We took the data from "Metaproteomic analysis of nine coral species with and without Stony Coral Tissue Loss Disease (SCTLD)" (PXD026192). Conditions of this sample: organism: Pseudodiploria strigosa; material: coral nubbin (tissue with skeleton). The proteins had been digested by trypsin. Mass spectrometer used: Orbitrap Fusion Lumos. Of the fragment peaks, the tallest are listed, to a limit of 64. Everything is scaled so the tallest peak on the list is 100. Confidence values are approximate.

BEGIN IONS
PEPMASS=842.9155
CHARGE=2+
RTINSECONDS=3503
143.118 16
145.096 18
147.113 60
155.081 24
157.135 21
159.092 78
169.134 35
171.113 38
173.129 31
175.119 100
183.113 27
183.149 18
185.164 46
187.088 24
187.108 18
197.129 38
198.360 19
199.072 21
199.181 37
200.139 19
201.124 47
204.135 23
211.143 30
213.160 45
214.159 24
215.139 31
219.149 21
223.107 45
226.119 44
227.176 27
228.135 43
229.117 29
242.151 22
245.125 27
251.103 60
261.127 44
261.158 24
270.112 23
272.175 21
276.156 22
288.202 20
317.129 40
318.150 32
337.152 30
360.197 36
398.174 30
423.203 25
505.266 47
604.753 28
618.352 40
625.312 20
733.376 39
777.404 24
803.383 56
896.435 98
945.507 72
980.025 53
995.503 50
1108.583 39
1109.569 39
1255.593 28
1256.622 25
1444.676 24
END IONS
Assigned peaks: 147.113 is y(1), 276.156 is y(2), 505.266 is y(4), 618.352 is y(5), 733.376 is y(6), 896.435 is y(7), 995.503 is y(8), 1108.583 is y(9), 317.129 is b(4)
Top hit: GAMGIM[Oxidation]LVYDITQEK [0.98]
Calculated monoisotopic mass: 1683.8212 Da | Intensity explained: 19% | Backbone bonds with an ion: 9 of 14 | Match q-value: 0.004 | Observed mass: 1683.816 Da